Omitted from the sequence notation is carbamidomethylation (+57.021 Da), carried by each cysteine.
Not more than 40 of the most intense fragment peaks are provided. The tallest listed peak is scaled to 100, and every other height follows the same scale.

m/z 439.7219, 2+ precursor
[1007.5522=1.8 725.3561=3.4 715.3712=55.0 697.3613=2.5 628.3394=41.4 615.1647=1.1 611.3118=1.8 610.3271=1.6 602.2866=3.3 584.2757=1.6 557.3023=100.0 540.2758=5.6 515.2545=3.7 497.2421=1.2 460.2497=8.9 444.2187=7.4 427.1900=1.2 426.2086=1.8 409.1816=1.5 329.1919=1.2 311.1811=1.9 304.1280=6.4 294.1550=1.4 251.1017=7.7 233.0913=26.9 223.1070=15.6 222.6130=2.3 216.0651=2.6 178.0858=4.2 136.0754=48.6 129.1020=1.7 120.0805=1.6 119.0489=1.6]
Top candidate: YSAPGRDL (confidence 0.99)
Modifications: none; Elemental formula: C38H59N11O13; Protein: Proteasome subunit beta type-1 (PSMB1, P20618); Precursor neutral mass: 877.429 Da; Residues the ladder does not order: G5-L8
Annotation:
Imm-Y 136.0754
a2 223.1070
b2-H2O 233.0913
b2 251.1017
b3-H2O 304.1280
internal PGR 311.1811
internal PGRD 426.2086
y4 460.2497
y5-NH3 540.2758
y5 557.3023
y6-H2O 610.3271
y6-NH3 611.3118
y6 628.3394
y7-H2O 697.3613
y7 715.3712

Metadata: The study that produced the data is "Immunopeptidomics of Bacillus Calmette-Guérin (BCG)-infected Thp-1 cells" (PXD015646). Recorded for this sample: organism: Homo sapiens infected with Mycobacterium bovis BCG; strain: THP-1; material: macrophage-like cells (PMA-differentiated); treatment: infection with BCG-GFP; extract: HLA class I-bound peptides (W6/32 immunoprecipitation); fraction: pooled even HPLC fractions. The analysis was done without digesting the sample with a protease. The spectra were recorded on Orbitrap Fusion Lumos.